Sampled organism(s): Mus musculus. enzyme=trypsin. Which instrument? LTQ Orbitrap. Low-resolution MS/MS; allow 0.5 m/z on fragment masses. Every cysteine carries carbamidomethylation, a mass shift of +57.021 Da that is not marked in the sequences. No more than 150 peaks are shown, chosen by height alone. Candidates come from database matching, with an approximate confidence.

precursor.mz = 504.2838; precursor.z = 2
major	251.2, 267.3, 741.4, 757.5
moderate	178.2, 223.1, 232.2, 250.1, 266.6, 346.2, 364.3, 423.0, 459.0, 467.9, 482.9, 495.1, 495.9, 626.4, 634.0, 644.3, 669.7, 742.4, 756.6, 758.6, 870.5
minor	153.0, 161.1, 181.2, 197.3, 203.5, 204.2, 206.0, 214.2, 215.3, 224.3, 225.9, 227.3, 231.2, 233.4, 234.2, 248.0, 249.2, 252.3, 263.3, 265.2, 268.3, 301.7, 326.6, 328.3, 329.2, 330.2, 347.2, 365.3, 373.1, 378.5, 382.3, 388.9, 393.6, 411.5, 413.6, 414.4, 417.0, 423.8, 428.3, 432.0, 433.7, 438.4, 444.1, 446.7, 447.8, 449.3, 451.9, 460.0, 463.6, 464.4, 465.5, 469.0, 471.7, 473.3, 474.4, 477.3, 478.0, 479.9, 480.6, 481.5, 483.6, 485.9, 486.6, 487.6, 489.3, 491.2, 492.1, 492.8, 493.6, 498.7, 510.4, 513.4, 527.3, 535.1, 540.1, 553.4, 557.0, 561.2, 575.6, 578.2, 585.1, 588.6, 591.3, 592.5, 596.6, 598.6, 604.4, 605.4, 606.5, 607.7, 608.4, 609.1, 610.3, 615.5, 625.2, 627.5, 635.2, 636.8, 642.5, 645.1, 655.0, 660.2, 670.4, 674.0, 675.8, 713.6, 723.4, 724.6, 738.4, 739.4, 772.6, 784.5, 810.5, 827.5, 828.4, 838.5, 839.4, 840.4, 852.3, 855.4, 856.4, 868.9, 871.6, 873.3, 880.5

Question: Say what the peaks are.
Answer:
267.3 → y2 +NK(+6)
382.3 → y3 +D
644.3 → y5 +YV
757.5 → y6 +I
870.5 → y7 +I
251.2 → b2 +HI
364.3 → b3 +I
527.3 → b4 +Y
626.4 → b5 +V
741.4 → b6 +D
855.4 → b7 +N
249.2 → y2-H2O
250.1 → y2-NH3
739.4 → y6-H2O
346.2 → b3-H2O
223.1 → a2
495.1 → prec-H2O++
365.3 → b3 isotope
627.5 → b5 isotope
645.1 → y5 isotope
742.4 → b6 isotope
758.6 → y6 isotope
871.6 → y7 isotope

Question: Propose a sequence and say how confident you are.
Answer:
1. HIIYVDNK(+6): near certain, 99%

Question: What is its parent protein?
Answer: Long-chain-fatty-acid--CoA ligase 4 (Acsl4, Q9QUJ7), residues 224 to 231.

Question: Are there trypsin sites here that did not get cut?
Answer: Missed cleavages: none.

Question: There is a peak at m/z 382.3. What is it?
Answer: The peak at m/z 382.3 is y3: the last 3 residues (DNK), charge 1+.